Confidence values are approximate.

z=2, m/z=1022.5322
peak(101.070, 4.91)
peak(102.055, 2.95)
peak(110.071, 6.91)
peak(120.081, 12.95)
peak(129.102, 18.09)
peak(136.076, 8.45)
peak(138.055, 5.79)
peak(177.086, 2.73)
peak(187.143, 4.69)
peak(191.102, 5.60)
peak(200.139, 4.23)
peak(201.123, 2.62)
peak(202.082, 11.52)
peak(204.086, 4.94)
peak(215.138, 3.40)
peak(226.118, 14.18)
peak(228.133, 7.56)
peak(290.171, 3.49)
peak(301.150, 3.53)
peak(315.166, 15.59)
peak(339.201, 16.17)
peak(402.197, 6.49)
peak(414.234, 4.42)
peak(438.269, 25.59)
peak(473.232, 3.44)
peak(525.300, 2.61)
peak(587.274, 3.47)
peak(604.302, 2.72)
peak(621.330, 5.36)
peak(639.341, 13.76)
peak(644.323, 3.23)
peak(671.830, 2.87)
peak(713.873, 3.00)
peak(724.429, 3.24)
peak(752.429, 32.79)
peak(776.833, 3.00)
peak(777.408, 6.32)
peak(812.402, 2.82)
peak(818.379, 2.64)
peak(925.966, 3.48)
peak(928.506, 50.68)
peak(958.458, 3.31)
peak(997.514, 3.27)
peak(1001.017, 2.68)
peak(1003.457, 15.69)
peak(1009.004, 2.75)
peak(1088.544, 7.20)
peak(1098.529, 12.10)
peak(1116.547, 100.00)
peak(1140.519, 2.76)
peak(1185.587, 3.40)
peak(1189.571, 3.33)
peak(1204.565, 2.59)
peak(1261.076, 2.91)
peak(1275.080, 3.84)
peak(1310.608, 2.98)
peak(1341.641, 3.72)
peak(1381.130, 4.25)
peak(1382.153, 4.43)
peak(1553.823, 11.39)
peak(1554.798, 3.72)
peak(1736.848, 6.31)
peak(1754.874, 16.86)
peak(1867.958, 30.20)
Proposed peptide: LKEGTDSSQGIPQLVSNISA
Reliability: highly likely, 90%
Molecular formula: C86H146N24O33; Calculated mass: 2043.0484 Da; Protein match: T-complex protein 1 subunit eta (Cct7, P80313); Position in protein: 9-28; Taxon: Mus musculus; Precursor neutral mass: 2043.050 Da; Stretches of unproven order: L1-D6, Q9-G10, P12-Q13, L14-V15, S16-N17, S19-A20
Explained peaks: 1116.547 = b11; 928.506 = y9; 1867.958 = b18; 438.269 = int. PQLV; 1754.874 = b17; 339.201 = int. IPQ; 1003.457 = b10; 315.166 = int. KEG; 226.118 = int. PQ; 639.341 = int. PQLVSN; 1098.529 = b11-H2O; 202.082 = int. SN; 1553.823 = b15; 228.133 = int. NI; 402.197 = int. SNIS; 777.408 = b15^2; 1736.848 = b17-H2O; 101.070 = immonium Q; 414.234 = int. LVSN; 200.139 = int. NI-CO; 1341.641 = b13; 301.150 = int. VSN; 290.171 = y3; 925.966 = b18-NH3^2; 473.232 = y5-H2O; 644.323 = b6; 102.055 = immonium E; 812.402 = b16-NH3^2; 177.086 = y2; 818.379 = b8; 201.123 = int. IS; 525.300 = int. PQLVS

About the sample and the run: Sample: Mus musculus. Recorded for this sample: extract: 80% acetonitrile supernatant, HLB solid phase extraction, reduced and alkylated peptides. Sample preparation did not include digestion with a protease. The mass spectrometer used for acquisition was Q Exactive.